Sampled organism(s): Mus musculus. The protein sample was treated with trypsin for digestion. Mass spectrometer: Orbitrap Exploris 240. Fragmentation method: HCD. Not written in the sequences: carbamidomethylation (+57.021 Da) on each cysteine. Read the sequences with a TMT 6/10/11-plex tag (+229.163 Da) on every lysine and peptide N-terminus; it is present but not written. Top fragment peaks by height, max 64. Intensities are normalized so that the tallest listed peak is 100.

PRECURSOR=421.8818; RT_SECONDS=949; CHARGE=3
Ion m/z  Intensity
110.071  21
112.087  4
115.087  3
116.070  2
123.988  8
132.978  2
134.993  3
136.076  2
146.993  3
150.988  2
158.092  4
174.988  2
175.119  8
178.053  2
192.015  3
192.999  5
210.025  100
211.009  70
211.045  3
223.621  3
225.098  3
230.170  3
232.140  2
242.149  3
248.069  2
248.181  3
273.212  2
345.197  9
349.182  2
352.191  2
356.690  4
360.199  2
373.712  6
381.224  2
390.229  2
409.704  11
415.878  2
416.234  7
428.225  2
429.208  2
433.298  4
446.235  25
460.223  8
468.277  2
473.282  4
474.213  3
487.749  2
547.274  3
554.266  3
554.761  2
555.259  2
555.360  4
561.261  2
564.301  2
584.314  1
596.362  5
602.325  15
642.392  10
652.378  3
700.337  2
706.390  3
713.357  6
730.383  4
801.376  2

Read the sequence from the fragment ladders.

The precursor ion at m/z 421.8818 carries charge 3+, so its neutral mass is 1262.624 Da.

y series read C-terminus first; origin at water plus a proton (19.018):
y1 175.119: +156.101 = R
y3 349.182: +174.063 = possibly S + S
y4 446.235: +97.053 = P
y5 561.261: +115.026 = D
Subtracting the last y ion from MH+: 702.37 = a gap, left open

From a start of one proton (1.007), the b ions read from the N-terminal end:
b1 345.197: +344.190 = possibly D, after taking off the terminal +229.16
b2 416.234: +71.037 = A
b3 547.274: +131.040 = M

Joining the ladders at b 547.274 and y 561.261: 156.10 = R

Putting the steps together: [344.190 Da]AMRDP[174.063 Da]R. This is not a full sequence.

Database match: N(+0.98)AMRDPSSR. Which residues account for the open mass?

344.190 = (+229.16)-N(+0.98) (calculated 344.190)
174.063 = SS (calculated 174.064)
Total: 1262.624 Da calculated, 1262.624 Da from the precursor.

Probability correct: 99%
Matched peaks: 175.119 -> y1; 349.182 -> y3; 446.235 -> y4; 223.621 -> y4 2+; 561.261 -> y5; 460.223 -> y8 2+; 345.197 -> b1; 416.234 -> b2; 547.274 -> b3; 352.191 -> b4 2+; 409.704 -> b5 2+; 158.092 -> y1-NH3; 428.225 -> y4-H2O; 429.208 -> y4-NH3; 700.337 -> y6-NH3; 801.376 -> b5-NH3; 415.878 -> parent-H2O 3+; 474.213 -> internal-AMRD; 112.087 -> imm R-NH3; 230.170 -> cleaved tag